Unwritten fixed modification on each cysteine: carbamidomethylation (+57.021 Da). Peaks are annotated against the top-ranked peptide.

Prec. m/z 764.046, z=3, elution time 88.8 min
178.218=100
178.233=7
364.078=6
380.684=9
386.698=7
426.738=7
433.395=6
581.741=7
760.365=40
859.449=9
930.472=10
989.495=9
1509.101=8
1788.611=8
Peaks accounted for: 760.365 -> y6, 380.684 -> y6^2, 859.449 -> y7 +V, 930.472 -> y8 +A
Proposed peptides:
#1 GDTSMLK(+114.04)PTLMAAVPEIMDR [60%]

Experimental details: Organism of origin: Homo sapiens. Sample conditions: strain: HEK293T; material: cells; genotype: mysterin RING finger and ATPase mutant (H4014N/K2426A/K2775A) overexpression; extract: K-ε-GG ubiquitin remnant peptide enrichment. Protein digestion was performed with trypsin. Which instrument and fragmentation? Orbitrap Fusion Lumos and HCD.